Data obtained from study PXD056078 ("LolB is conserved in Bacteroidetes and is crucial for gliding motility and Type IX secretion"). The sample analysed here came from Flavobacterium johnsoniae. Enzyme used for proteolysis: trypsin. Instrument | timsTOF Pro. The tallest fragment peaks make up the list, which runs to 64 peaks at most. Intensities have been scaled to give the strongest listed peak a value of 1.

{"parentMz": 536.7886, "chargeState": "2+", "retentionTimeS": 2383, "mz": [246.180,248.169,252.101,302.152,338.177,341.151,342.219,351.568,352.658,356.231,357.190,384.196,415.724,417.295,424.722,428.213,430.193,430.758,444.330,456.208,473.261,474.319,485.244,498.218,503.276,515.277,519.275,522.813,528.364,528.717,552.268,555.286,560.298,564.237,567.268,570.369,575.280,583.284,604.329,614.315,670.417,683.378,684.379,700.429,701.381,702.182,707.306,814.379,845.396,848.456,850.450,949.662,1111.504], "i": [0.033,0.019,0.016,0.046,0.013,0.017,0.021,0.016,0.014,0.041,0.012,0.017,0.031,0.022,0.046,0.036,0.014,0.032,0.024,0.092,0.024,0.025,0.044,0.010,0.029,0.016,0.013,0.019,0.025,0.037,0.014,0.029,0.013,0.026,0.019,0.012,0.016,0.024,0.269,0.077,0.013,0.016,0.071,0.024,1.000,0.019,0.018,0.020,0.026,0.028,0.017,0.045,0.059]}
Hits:
#1 [-17.0265]-QIFPTEQVK (almost certain)
Modified residues: cyclisation to pyroglutamate on the N-terminus
Bonds covered: 5 of 8
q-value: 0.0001
Precursor neutral mass: 1071.563 Da
Order not fixed by the main ion series: Q1-I2, E6-Q7, V8-K9
Matched peaks: 246.180 y2 | 503.276 y4 | 604.329 y5 | 701.381 y6 | 848.456 y7 | 424.722 y7 2+ | 356.231 y3-H2O | 683.378 y6-H2O | 415.724 y7-H2O 2+ | 456.208 int PTEQ